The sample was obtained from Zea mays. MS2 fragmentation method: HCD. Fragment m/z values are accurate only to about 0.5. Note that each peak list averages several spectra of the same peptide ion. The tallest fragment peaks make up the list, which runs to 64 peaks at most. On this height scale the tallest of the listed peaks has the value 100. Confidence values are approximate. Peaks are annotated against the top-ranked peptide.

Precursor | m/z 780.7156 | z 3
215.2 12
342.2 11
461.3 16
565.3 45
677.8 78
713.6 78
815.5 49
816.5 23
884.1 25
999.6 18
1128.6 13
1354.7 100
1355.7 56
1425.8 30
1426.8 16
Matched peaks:
565.3,y5
815.5,y7 +HI
999.6,y9 +AL
1128.6,y10 +E
1354.7,y12 +PE
677.8,y12^2
1425.8,y13 +A
713.6,y13^2
884.1,y17^2
1355.7,y12 isotope
1426.8,y13 isotope
Candidates, best first: {"IALEM(+15.99)AGNVAPEEALHIGDSMR": "strong"}
Modifications: oxidation on M5 | Formula: C98H162N28O34S2 | Explained intensity: 89% | Bond coverage: 7 of 21 | Order not fixed by the main ion series: I1-M5, A6-V9, P11-E12, A14-L15, H16-I17, G18-R22